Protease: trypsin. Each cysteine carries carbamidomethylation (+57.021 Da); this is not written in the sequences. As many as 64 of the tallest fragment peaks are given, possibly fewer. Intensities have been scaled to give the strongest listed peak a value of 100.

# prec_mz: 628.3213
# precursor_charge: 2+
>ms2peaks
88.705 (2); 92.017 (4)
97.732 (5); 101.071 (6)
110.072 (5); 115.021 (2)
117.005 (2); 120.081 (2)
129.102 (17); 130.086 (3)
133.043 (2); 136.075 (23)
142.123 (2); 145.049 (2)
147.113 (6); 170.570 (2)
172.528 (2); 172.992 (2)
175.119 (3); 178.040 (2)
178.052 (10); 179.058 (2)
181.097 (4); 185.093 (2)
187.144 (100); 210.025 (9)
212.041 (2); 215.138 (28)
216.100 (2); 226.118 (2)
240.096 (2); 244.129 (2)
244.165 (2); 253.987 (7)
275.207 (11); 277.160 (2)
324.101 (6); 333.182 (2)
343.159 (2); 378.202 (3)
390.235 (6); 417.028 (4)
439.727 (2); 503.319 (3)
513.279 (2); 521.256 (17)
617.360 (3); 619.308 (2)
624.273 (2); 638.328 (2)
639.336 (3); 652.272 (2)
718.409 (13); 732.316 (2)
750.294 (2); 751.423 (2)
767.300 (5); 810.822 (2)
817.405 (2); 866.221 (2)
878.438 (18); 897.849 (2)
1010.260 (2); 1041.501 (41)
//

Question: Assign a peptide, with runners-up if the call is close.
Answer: TIYCTNIDKK - 0.99

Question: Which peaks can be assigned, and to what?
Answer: 147.113 [y1 +K]; 275.207 [y2 +K]; 390.235 [y3 +D]; 503.319 [y4 +I]; 617.360 [y5 +N]; 718.409 [y6 +T]; 878.438 [y7 +C]; 439.727 [y7(2+)]; 1041.501 [y8 +Y]; 521.256 [y8(2+)]; 215.138 [b2 +TI]; 378.202 [b3 +Y]; 129.102 [y1-H2O]; 130.086 [y1-NH3]; 187.144 [a2]; 619.308 [precursor-H2O(2+)]; 216.100 [int TN]; 244.129 [int DK]; 324.101 [int YC]; 343.159 [int NID]; 133.043 [immonium C(cam)]; 136.075 [immonium Y]

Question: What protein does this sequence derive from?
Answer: Polyadenylate-binding protein-interacting protein 11 (CID11, Q9LPI5), residues 271 to 280 (shared; other genes: 10).

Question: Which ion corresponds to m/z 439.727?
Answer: Ion y7(2+) is the peak at m/z 439.727: the last 7 residues (CTNIDKK), charge 2+.

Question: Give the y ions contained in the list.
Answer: y1, y2, y3, y4, y5, y6, y7 and y8.